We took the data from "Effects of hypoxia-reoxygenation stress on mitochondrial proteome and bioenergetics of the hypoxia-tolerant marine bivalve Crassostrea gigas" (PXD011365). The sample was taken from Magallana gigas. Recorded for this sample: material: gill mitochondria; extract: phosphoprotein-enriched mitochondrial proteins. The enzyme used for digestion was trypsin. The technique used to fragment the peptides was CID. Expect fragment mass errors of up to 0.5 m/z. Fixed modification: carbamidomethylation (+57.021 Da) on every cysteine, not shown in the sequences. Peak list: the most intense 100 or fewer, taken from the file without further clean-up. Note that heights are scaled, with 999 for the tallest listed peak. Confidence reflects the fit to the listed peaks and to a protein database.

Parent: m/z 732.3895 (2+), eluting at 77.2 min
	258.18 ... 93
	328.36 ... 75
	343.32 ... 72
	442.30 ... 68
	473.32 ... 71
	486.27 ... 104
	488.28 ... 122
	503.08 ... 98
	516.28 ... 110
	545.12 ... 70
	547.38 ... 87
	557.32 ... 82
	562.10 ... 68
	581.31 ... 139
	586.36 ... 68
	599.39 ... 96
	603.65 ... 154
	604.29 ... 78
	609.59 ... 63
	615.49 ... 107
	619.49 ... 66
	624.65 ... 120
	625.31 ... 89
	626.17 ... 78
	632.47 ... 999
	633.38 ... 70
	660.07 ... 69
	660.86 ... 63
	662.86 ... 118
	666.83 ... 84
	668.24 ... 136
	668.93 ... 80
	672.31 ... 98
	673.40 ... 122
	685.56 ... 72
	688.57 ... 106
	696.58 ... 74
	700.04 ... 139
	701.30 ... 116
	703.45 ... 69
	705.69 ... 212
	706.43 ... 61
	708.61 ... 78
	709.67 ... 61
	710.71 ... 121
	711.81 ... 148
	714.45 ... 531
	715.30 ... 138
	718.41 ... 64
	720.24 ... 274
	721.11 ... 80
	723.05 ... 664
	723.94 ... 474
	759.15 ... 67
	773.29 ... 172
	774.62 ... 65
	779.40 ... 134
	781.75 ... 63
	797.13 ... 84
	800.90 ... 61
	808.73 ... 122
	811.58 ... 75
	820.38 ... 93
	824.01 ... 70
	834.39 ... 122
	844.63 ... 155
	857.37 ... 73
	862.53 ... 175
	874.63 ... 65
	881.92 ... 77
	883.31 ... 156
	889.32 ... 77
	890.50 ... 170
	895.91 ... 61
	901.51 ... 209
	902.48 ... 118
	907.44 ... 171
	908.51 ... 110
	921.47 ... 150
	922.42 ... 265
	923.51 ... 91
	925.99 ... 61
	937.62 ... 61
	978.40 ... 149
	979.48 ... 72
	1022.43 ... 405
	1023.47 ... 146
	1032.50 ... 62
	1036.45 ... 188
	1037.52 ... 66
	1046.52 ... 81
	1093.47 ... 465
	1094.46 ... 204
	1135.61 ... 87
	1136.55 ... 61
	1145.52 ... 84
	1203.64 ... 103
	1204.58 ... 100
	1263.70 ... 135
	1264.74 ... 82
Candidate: SLGLADQFEEVKK [99%]
Formula: C65H106N16O22 | Calculated monoisotopic mass: 1462.7668 Da | Mass error: -1.6 ppm | Intensity explained: 32% | Backbone bonds with an ion: 7 of 12 | Observed mass: 1462.764 Da
Annotated peaks: 632.47 -> y5 or y11++ | 723.05 -> p-H2O++ | 1093.47 -> y9 | 1022.43 -> y8 | 1094.46 -> y9 M+1 | 907.44 -> y7 | 1023.47 -> y8 M+1 | 668.24 -> b7-NH3 | 1263.70 -> y11 | 779.40 -> y6 | 908.51 -> y7 M+1 | 486.27 -> y4-NH3 | 503.08 -> y4 | 258.18 -> b3 | 547.38 -> y9++ | 1264.74 -> y11 M+1 | 557.32 -> b6 | 889.32 -> y7-H2O | 343.32 -> a4 | 442.30 -> b5